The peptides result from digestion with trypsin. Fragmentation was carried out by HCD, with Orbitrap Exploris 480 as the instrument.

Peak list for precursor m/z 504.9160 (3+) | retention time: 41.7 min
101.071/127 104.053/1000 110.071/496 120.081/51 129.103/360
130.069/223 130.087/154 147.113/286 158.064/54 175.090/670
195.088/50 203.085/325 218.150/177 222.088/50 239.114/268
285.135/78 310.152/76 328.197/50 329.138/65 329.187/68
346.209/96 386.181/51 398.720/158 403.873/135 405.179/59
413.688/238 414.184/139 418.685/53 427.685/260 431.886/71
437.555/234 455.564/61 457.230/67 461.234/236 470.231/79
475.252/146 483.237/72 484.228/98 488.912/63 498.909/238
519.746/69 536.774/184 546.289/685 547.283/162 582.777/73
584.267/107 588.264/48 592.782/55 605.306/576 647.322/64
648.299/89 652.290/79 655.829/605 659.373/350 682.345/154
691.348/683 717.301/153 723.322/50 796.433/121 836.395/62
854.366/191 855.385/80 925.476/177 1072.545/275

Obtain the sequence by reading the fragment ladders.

Charge 3+ and m/z 504.9160 put the neutral mass of the precursor at 1511.726 Da.

The y series is read from the C-terminus and starts from water plus a proton (19.018):
y1 147.113: +128.095 = K
y2 218.150: +71.037 = A
y3 346.209: +128.059 = Q
y4 475.252: +129.043 = E
y5 546.289: +71.037 = A
y6 659.373: +113.084 = L/I
y7 796.433: +137.060 = H
y8 925.476: +129.043 = E
y9 1072.545: +147.069 = F
From the last y ion up to MH+: 440.19 = a gap of unknown composition

Stepping through the b ions from the N-terminus, beginning from a proton (1.007):
b2 203.085: +202.078 = perhaps A + M, or D + S, or T + T (order unknown)
b(n) 588.264: +385.179 = a gap of unknown composition
b(n) 717.301: +129.037 = E
b(n) 854.366: +137.065 = H

Across the two ladders, b 203.085 to the complement of y 1072.545: 238.11 = perhaps H + T (order unknown)

Result: [202.078][238.11]FEHLAEQAK, incomplete where a mass is shown. Read L as L or I.

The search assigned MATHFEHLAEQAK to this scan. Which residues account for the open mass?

202.078 Da is MA, whose residues add up to 202.078.
238.11 Da is TH, whose residues add up to 238.107.
Whole peptide: calculated 1511.719 Da, measured 1511.726.

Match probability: 99%
Fragment assignments: 101.071 Q immonium, 104.053 M immonium, 110.071 H immonium, 120.081 F immonium, 129.103 y1-H2O+, 130.087 y1-NH3+, 147.113 y1+, 175.090 a2+, 203.085 b2+, 218.150 y2+, 239.114 int TH, 285.135 int HF, 310.152 int ATH, 328.197 y3-H2O+, 346.209 y3+, 386.181 int THF, 398.720 y7++, 403.873 y10+++, 418.685 b7-H2O++, 427.685 b7++, 437.555 y11+++, 461.234 y12+++, 475.252 y4+, 484.228 b8++, 498.909 precursor-H2O+++, 519.746 b9++, 536.774 y9++, 546.289 y5+, 584.267 b10++, 588.264 b5+, 605.306 y10++, 647.322 y11-NH3++, 648.299 b11++, 655.829 y11++, 659.373 y6+, 682.345 y12-H2O++, 691.348 y12++, 717.301 b6+, 796.433 y7+, 854.366 b7+, 925.476 y8+, 1072.545 y9+